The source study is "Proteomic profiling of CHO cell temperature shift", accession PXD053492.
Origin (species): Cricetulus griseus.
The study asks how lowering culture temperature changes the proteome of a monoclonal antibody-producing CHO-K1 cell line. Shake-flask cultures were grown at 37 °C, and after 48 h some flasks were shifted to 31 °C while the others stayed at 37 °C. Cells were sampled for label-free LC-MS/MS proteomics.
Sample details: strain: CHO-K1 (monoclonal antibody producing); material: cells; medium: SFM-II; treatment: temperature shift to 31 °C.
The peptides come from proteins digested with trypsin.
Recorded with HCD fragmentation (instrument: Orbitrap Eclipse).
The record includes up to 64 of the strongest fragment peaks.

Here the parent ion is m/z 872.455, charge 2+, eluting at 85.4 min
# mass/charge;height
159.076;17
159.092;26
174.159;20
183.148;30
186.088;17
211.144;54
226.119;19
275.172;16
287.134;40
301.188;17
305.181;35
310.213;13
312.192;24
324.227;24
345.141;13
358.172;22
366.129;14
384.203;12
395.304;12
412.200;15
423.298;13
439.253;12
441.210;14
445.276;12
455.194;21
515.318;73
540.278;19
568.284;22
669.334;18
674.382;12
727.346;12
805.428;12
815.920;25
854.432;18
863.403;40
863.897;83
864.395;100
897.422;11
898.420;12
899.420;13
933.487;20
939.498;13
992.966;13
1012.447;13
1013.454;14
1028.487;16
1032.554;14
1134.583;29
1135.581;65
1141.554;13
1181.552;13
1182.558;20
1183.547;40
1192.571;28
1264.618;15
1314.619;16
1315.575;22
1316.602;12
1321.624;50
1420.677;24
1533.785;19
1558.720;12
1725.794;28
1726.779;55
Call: LPLVEC[+57.0215]VQMTQAVQK [confident]
Modified residues: carbamidomethylation on C6
Backbone bonds with an ion: 11 of 14
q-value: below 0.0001
Observed mass: 1742.895 Da
Residues the ladder does not order: T10-Q11, A12-V13, Q14-K15
Fragment annotation: b2 (211.144), y11 (1321.624), a2 (183.148), y10 (1192.571), y14++ (815.920), b3 (324.227), y12 (1420.677), y8 (933.487), y13 (1533.785), y2 (275.172), y9 (1032.554), b4 (423.298), b8 (939.498), internal-PLV (310.213), a4 (395.304), internal-PLVE (439.253), y4 (445.276), y7 (805.428), y6 (674.382)